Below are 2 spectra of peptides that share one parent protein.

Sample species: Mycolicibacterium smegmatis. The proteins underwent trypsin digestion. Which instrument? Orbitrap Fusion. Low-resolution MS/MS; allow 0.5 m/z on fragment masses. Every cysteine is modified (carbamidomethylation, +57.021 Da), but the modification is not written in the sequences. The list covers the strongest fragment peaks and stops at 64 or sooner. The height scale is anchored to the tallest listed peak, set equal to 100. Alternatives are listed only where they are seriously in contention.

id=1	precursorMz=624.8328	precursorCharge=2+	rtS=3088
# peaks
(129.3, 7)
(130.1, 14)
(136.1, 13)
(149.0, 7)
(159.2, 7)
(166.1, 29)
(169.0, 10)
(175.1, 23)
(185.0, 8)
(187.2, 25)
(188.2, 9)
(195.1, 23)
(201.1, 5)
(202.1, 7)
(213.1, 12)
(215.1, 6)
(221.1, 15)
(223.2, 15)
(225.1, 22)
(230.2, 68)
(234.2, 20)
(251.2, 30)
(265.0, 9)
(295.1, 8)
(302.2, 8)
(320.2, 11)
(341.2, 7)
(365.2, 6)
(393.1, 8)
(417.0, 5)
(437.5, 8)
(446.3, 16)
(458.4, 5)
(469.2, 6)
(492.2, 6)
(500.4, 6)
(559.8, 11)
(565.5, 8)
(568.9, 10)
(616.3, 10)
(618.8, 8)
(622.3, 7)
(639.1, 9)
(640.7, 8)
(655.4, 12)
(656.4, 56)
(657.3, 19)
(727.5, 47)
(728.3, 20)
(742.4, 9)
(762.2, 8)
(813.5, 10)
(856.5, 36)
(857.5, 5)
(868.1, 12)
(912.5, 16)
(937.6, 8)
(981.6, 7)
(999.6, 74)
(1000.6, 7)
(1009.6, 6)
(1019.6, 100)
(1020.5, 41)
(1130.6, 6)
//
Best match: TQYEAPTGLLR, firm, 99%
What each peak is: 1019.6 = y9, 230.2 = b2, 656.4 = y6, 727.5 = y7, 1020.5 = y9 isotope, 856.5 = y8, 175.1 = y1, 657.3 = y6 isotope, 136.1 = immonium Y, 213.1 = b2-NH3, 393.1 = b3, 202.1 = a2, 365.2 = a3, 1130.6 = y10-NH3, 857.5 = y8 isotope, 458.4 = y4

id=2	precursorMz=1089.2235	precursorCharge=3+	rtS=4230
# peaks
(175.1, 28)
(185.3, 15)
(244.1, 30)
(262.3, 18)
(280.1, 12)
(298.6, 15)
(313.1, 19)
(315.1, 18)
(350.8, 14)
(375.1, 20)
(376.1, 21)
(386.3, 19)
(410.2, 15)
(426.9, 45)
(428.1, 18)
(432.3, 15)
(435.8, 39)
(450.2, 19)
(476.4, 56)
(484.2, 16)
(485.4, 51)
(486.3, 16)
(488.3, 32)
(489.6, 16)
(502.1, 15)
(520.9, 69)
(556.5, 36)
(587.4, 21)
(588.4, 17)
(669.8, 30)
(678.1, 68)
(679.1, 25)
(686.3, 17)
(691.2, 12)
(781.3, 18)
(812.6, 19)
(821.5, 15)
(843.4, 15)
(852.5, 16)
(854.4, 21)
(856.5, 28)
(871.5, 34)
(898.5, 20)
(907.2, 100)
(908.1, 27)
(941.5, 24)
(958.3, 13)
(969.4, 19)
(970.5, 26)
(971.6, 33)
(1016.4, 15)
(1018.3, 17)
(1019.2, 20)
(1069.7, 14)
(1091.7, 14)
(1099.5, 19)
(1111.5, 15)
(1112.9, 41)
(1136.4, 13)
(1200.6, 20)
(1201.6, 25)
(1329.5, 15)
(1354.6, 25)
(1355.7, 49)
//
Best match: RGHVTAFTVAAQDVPGASDGQTQDGLVVIAER, firm, 99%
What each peak is: 907.2 = y18++, 520.9 = b10++, 678.1 = b13++, 485.4 = b9++, 435.8 = b8++, 556.5 = b11++, 971.6 = y9, 488.3 = y4, 175.1 = y1, 856.5 = y8, 1354.6 = b13, 941.5 = b19++ or a9, 587.4 = y5, 1200.6 = y11, 375.1 = y3, 969.4 = b9 or b20++, 1099.5 = y10, 450.2 = b4, 1018.3 = y30+++, 686.3 = y6, 852.5 = b8-H2O, 1111.5 = b11, 432.3 = b4-H2O

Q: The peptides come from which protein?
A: Acyl-AMP synthetase (MSMEI_3384, I7G1Y7).

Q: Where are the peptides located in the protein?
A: TQYEAPTGLLR (7-17), RGHVTAFTVAAQDVPGASDGQTQDGLVVIAER (524-555).

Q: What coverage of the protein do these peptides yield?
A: Sequence coverage: 43/619 residues, 7%.